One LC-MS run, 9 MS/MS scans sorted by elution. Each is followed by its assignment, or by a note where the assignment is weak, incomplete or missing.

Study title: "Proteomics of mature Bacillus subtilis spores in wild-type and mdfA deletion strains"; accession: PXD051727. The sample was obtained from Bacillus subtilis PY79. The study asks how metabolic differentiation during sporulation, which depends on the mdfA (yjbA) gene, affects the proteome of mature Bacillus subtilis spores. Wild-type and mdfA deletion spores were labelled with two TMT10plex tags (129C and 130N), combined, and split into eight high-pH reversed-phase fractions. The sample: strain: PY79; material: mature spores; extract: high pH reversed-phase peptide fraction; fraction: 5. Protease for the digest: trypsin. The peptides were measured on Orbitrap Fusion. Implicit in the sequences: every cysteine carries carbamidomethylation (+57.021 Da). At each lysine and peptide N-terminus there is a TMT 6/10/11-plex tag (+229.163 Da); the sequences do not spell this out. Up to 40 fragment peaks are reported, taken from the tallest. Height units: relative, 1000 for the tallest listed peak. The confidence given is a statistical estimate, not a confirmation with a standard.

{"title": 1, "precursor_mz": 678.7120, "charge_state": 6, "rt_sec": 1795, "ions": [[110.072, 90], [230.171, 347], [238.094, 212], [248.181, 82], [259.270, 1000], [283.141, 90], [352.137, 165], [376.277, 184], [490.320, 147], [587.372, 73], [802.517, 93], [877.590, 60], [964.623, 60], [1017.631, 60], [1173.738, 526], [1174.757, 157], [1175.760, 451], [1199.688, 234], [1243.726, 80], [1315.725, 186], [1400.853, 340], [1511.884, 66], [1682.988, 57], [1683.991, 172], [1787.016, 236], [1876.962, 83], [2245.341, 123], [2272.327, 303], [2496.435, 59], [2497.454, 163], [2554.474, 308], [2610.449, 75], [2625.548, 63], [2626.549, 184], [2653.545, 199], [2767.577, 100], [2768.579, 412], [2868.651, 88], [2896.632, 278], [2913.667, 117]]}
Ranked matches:
1. SQKPAETN[+0.9840]KNKQPQGVNQQSAGNQPNK (0.75)
2. SQKPAETNKN[+0.9840]KQPQGVNQQSAGNQPNK (0.10)
3. anything else (0.15)
What each peak is (top candidate):
tag ion	230.171
b15	2554.474
b12	2272.327
b10	1787.016
b16	2653.545
b8	1315.725
a16 iso1	2626.549
y1	376.277
b14	2497.454
y2	490.320
b17	2767.577
b3	802.517
internal PQG	283.141
y3	587.372
a16	2625.548

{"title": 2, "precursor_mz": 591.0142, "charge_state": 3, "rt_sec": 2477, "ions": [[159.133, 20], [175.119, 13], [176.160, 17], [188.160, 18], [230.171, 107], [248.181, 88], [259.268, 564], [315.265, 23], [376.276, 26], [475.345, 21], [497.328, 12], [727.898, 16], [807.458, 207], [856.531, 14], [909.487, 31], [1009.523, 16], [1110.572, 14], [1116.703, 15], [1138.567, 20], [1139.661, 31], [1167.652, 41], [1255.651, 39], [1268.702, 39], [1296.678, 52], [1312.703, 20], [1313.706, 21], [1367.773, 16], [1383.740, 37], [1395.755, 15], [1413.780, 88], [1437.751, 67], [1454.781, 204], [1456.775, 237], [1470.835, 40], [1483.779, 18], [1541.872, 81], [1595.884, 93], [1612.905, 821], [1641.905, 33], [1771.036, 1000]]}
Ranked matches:
1. AGFKPGEEVK + a sodium ion in place of a proton (+21.982 Da) (site open) (0.40)
2. anything else (0.60)
What each peak is:
prec	1771.036
tag ion	230.171
b7	1167.652
y9	1470.835
y6	909.487
a7	1139.661
y1	376.276
y2	475.345
a9	1367.773
b9	1395.755

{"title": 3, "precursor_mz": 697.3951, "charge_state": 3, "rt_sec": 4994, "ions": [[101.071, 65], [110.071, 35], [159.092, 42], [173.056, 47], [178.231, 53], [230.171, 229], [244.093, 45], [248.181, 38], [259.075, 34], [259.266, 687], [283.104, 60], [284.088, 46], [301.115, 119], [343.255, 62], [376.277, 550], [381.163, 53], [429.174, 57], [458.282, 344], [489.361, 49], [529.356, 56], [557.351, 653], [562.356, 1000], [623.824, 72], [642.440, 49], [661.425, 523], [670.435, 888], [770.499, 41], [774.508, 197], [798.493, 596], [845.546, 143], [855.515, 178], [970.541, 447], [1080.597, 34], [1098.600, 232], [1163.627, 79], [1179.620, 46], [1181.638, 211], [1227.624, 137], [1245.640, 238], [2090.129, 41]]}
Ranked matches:
1. IDVIQGN[+0.9840]QM[+15.9949]ALVWK (0.98)
Modified residues: deamidation on N7 and oxidation on M9; Theoretical neutral mass: 2089.1647 Da; Precursor mass error: -0.6 ppm; Bond coverage: 13 of 13; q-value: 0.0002; Source protein: Spore coat protein I (cotI, O34656); Species: Bacillus subtilis
What each peak is:
y2	562.356
b4	670.435
b3	557.351
b5	798.493
y1	376.277
y3	661.425
b7	970.541
b2	458.282
b9	1245.640
b8	1098.600
tag ion	230.171
b9-CH4SO	1181.638
y4	774.508
b6	855.515
y5	845.546
b9-H2O	1227.624
internal QGN[+0.9840]	301.115
imm. Q	101.071
b1	343.255
internal QGN[+0.9840]Q	429.174
a3	529.356
a4	642.440
internal GN[+0.9840]	173.056
internal N[+0.9840]Q	244.093
imm. W	159.092
a5	770.499
b8-H2O	1080.597

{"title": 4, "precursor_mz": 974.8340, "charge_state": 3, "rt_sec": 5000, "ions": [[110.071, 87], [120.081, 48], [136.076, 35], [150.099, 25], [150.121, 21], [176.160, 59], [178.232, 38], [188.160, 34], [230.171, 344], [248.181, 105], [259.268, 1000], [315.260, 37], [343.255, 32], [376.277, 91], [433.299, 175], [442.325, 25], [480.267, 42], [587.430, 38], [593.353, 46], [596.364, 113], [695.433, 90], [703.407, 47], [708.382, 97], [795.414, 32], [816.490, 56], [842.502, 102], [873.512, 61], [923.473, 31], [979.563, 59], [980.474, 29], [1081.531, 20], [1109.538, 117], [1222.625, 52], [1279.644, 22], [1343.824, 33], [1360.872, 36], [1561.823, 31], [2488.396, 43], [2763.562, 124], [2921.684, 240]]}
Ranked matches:
1. SYIN[+0.9840]SQGEIGM[+15.9949]FQLQHFVYGK isolated at M+1 (0.85)
2. anything else (0.15)
Modified residues: deamidation on N4 and oxidation on M11; Theoretical neutral mass: 2920.4835 Da; Bond coverage: 14 of 20; Source protein: Formamidopyrimidine-DNA glycosylase (mutM, O34403); Species: Bacillus subtilis
What each peak is:
tag ion	230.171
y2	433.299
b8	1109.538
y3	596.364
y5	842.502
b4	708.382
y1	376.277
y4	695.433
imm. H	110.071
y6	979.563
b9	1222.625
imm. F	120.081
b3	593.353
b2	480.267
imm. Y	136.076
b5	795.414
b6	923.473
b10	1279.644

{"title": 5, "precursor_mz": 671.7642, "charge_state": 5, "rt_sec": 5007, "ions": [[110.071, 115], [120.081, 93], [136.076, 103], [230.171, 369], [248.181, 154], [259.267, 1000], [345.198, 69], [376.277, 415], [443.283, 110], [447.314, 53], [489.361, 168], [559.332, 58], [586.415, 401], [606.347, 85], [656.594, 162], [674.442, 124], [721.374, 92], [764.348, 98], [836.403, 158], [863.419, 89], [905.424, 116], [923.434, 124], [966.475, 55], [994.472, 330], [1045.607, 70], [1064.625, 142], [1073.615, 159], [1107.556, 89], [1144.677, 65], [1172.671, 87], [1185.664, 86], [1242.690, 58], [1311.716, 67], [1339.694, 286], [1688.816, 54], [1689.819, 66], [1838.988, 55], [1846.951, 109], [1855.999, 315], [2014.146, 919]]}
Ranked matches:
1. NVYDDSAIVVPAGTWHNVINTGNTPLK isolated at M+1 (0.85)
2. anything else (0.15)
Modified residues: only the fixed ones; Theoretical neutral mass: 3352.7821 Da; Bond coverage: 11 of 26; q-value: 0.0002; Source protein: Uncharacterized protein YrkC (yrkC, P54430); Species: Bacillus subtilis
What each peak is:
y1	376.277
y3	586.415
tag ion	230.171
b7	994.472
y2	489.361
y8	1073.615
b5	836.403
b6	923.434
b6-H2O	905.424
imm. H	110.071
b2	443.283
imm. Y	136.076
b4	721.374
b8	1107.556
b3	606.347
a7	966.475

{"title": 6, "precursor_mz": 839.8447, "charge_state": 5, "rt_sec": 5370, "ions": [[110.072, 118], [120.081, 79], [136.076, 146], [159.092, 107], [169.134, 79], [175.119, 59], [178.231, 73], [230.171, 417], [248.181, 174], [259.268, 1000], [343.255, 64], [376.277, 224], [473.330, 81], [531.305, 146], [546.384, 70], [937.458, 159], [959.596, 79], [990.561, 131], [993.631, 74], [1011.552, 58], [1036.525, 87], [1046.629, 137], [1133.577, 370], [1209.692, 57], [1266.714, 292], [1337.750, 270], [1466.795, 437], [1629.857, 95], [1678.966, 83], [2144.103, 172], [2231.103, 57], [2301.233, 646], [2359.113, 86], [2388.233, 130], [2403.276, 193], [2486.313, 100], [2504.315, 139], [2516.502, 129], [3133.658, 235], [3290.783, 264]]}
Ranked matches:
1. KGESVSYGAEYTAEKDTWIGTVPVGYADGWLR isolated at M+2 (0.90)
Modified residues: only the fixed ones; Theoretical neutral mass: 4192.1726 Da; Bond coverage: 14 of 31; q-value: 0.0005; Source protein: Alanine racemase 1 (alr1, P10725); Species: Bacillus subtilis
What each peak is:
b10	1466.795
tag ion	230.171
y10	1133.577
b8	1266.714
b9	1337.750
b16	2403.276
y8	937.458
imm. Y	136.076
y4	531.305
b17	2504.315
b6	1046.629
imm. W	159.092
b17-H2O	2486.313
b11	1629.857
y9	1036.525
b5	959.596
y1	175.119
b7	1209.692

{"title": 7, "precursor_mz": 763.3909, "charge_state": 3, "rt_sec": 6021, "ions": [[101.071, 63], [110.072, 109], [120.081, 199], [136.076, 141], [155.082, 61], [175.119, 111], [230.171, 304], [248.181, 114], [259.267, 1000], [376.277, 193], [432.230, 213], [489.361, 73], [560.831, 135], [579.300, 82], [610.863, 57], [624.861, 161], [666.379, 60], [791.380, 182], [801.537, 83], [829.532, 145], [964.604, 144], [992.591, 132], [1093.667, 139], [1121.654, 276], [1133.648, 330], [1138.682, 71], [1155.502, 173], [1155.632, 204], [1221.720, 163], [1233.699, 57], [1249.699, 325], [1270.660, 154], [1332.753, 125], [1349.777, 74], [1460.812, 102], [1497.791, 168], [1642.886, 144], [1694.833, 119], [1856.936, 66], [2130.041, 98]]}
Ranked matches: not identified

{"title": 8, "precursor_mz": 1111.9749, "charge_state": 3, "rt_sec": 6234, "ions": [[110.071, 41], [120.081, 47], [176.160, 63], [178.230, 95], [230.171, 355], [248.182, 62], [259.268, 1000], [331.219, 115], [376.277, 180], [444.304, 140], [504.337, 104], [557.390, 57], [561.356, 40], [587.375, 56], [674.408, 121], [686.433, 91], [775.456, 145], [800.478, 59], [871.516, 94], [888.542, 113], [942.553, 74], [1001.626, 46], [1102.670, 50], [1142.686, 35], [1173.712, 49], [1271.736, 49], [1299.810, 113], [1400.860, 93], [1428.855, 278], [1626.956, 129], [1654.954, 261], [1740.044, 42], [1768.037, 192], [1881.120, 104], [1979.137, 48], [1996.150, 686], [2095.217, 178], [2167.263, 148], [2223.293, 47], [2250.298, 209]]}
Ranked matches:
1. TIIENAAKEPEIIDVATLLTSM[+15.9949]GAK isolated at M+2 (0.99)
Modified residues: oxidation on M22; Theoretical neutral mass: 3330.8929 Da; Bond coverage: 16 of 24; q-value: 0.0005; Source protein: UDP-N-acetylglucosamine 1-carboxyvinyltransferase 2 (murAB, P19670); Species: Bacillus subtilis
What each peak is:
b14	1996.150
tag ion	230.171
b9	1428.855
b11	1654.954
b12	1768.037
y1	376.277
b15	2095.217
y6-CH4SO	775.456
b2	444.304
a11	1626.956
y5-CH4SO	674.408
b1	331.219
b8	1299.810
y7-CH4SO	888.542
y3	504.337
b13	1881.120
b6	871.516
a9	1400.860
b4	686.433
b7	942.553
b5	800.478
b3	557.390
y4-CH4SO	587.375
y9-CH4SO	1102.670
y10-CH4SO	1173.712
b14-NH3	1979.137
y8-CH4SO	1001.626
a12	1740.044

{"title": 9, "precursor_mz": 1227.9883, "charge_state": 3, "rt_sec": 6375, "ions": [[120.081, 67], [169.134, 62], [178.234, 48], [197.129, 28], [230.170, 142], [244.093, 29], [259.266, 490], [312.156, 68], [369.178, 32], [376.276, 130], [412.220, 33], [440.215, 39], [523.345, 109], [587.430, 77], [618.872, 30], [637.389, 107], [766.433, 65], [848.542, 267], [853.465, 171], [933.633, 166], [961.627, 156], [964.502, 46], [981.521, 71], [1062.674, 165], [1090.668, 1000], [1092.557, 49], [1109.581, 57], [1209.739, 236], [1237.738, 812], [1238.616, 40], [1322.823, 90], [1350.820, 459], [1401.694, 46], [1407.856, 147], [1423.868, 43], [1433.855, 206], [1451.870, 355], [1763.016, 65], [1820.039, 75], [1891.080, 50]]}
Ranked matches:
1. KFNIEFITPVDGAFLEYEQQSENFK isolated at M+1 (0.99)
Modified residues: only the fixed ones; Theoretical neutral mass: 3679.9383 Da; Bond coverage: 19 of 24; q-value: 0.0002; Source protein: DNA-directed RNA polymerase subunit epsilon (rpoY, O31718); Species: Bacillus subtilis
What each peak is:
b5	1090.668
b6	1237.738
b7	1350.820
b8	1451.870
b3	848.542
a6	1209.739
b8-H2O	1433.855
y5	853.465
a4	933.633
a5	1062.674
b4	961.627
tag ion	230.170
y1	376.276
y2	523.345
y3	637.389
a7	1322.823
b1	587.430
b12	1820.039
y6	981.521
internal PVD	312.156
imm. F	120.081
y4	766.433
b11	1763.016
internal PV-CO	169.134
y7	1109.581
b13	1891.080
y7-NH3	1092.557
y9	1401.694
y6-NH3	964.502
a8	1423.868
y8	1238.616
internal PVDGA	440.215
internal PVDG	369.178
internal EN	244.093
internal PV	197.129